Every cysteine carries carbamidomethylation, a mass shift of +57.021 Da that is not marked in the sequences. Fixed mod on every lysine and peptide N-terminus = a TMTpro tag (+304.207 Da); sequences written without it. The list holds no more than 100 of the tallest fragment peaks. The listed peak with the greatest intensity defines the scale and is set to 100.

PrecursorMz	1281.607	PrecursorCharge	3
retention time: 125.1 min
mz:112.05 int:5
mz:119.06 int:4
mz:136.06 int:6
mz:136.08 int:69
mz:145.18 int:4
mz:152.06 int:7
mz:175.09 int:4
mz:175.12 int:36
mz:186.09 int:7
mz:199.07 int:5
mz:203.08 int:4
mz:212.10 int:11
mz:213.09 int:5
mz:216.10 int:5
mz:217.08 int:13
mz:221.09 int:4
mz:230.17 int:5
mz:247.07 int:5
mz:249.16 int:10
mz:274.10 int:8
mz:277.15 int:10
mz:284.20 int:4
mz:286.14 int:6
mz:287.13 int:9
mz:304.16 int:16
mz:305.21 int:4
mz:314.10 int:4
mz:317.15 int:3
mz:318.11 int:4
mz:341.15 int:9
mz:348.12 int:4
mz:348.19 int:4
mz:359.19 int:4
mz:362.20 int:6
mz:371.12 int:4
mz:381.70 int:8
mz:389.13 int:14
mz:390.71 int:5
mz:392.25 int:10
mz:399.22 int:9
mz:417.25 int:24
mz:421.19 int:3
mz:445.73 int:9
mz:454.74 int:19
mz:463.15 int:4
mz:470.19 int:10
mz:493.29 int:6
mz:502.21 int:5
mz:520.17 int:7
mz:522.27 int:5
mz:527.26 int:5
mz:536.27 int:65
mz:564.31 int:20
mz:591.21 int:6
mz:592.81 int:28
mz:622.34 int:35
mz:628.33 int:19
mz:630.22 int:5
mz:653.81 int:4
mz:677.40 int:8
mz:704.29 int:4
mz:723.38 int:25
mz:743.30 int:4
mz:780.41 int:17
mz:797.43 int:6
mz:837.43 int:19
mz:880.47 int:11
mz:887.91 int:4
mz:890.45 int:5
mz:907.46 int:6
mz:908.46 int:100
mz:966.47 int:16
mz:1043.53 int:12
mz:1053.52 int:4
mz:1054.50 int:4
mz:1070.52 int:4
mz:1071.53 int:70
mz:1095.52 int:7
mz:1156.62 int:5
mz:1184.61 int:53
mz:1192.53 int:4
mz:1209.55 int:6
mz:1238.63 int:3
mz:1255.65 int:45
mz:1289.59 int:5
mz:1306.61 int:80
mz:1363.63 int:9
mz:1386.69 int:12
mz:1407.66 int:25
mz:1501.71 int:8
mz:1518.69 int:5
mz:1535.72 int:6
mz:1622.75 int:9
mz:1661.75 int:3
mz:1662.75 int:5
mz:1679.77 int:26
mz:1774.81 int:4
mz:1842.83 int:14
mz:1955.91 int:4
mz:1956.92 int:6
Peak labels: [(136.08, "Y immonium"), (175.09, "internal AM-CO"), (175.12, "y1"), (186.09, "internal GQ"), (199.07, "internal DT-H2O"), (203.08, "internal AM"), (212.10, "internal PN"), (216.10, "internal SQ"), (217.08, "internal DT"), (221.09, "internal YG"), (247.07, "internal MD"), (249.16, "internal YL-CO"), (274.10, "internal TDG"), (277.15, "internal YL"), (284.20, "internal GLL"), (286.14, "internal DGL"), (287.13, "y2-NH3"), (304.16, "y2"), (305.21, "intact tag"), (317.15, "internal SQT"), (318.11, "internal AMD"), (341.15, "internal PNE"), (348.12, "internal MDT"), (348.19, "internal YLA"), (389.13, "internal DTDG"), (392.25, "b1"), (399.22, "internal DGLL"), (417.25, "y3"), (421.19, "internal CLF"), (463.15, "internal MDTD"), (470.19, "internal PNEE"), (493.29, "b2"), (564.31, "y4"), (622.34, "b3"), (630.22, "internal PNEEC"), (653.81, "y10²⁺"), (677.40, "y5"), (723.38, "b4"), (743.30, "internal PNEECL"), (780.41, "b5"), (837.43, "y6"), (880.47, "a6"), (890.45, "b6-H2O"), (908.46, "b6"), (966.47, "y7"), (1043.53, "a7"), (1053.52, "b7-H2O"), (1054.50, "b7-NH3"), (1071.53, "b7"), (1095.52, "y8"), (1156.62, "a8"), (1184.61, "b8"), (1192.53, "y9-NH3"), (1209.55, "y9"), (1238.63, "b9-NH3"), (1255.65, "b9"), (1289.59, "y10-NH3"), (1306.61, "y10"), (1386.69, "b10"), (1407.66, "y11"), (1501.71, "b11"), (1518.69, "y12-NH3"), (1535.72, "y12"), (1622.75, "y13"), (1661.75, "y14-H2O"), (1662.75, "y14-NH3"), (1679.77, "y14"), (1774.81, "b14"), (1842.83, "y15"), (1955.91, "y16"), (1956.92, "y16 13C")]
Peptide: STETGQYLAMDTDGLLYGSQTPNEECLFLER
Reliability: 0.99
Next best: nothing close
Elemental formula: C159[13C]7H257N39[15N]2O59S2
Monoisotopic mass: 3841.7987 Da
Intensity explained: 80%
Bond coverage: 28 of 30
Protein: Fibroblast growth factor 1 (FGF1, P05230)
Protein's organism: Homo sapiens
Observed mass: 3841.799 Da
Order not fixed by the main ion series: T12-G14

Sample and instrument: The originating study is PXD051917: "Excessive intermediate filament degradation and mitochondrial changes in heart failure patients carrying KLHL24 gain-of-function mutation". Sampled organism(s): Homo sapiens. The proteins had been digested by trypsin. Spectra from Orbitrap Exploris 480, fragmentation method HCD.